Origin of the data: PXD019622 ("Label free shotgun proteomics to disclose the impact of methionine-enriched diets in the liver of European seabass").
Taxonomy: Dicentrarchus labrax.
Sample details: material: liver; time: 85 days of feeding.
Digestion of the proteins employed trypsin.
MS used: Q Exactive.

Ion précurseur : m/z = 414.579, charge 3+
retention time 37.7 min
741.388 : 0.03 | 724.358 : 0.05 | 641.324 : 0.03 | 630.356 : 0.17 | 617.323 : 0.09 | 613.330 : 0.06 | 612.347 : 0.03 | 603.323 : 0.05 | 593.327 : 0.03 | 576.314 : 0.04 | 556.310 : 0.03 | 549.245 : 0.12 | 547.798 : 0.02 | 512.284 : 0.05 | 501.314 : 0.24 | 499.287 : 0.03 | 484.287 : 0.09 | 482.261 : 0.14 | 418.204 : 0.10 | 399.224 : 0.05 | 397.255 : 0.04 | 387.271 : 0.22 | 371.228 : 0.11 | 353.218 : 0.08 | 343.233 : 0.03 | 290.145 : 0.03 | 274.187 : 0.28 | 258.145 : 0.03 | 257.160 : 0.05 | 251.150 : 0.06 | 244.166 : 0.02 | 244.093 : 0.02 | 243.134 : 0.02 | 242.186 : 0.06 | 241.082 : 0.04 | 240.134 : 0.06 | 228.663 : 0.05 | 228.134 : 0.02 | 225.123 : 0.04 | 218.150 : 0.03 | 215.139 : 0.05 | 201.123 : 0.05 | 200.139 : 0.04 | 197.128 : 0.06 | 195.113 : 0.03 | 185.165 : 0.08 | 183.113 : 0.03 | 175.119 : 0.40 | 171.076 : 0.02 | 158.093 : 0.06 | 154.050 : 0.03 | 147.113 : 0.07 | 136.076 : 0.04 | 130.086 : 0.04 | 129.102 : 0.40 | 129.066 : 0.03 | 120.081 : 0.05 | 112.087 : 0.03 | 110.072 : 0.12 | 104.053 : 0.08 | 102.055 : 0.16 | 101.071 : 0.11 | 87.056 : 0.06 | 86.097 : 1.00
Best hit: LKELQENLVR
Confidence: very strong
Formula: C54H96N16O17; Calculated monoisotopic mass: 1240.7139 Da; Share of listed intensity explained: 63%; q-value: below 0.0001; From protein: Histidine ammonia-lyase (hal, A0A8C4IDN4); Location: 180-189; Protein's organism: Dicentrarchus labrax; Measured neutral mass: 1240.715 Da; Order taken from the database: L1-K2, L4-Q5
Peak identities:
86.10  imm L/I
87.06  imm N
101.07  imm Q
102.06  imm E
112.09  imm R-NH3
158.09  y1-NH3
175.12  y1
200.14  int NL-CO
215.14  int EL-CO
225.12  int EL-H2O
228.13  int NL
240.13  int KE-H2O
242.19  b2
243.13  int EL
244.09  int EN
257.16  y2-NH3
258.15  int KE
274.19  y2
343.23  a3
353.22  b3-H2O
371.23  b3
387.27  y3
484.29  y4-NH3
499.29  int KELQ
501.31  y4
556.31  y9-NH3²⁺
612.35  y5-H2O
613.33  y5-NH3
630.36  y5
741.39  y6-NH3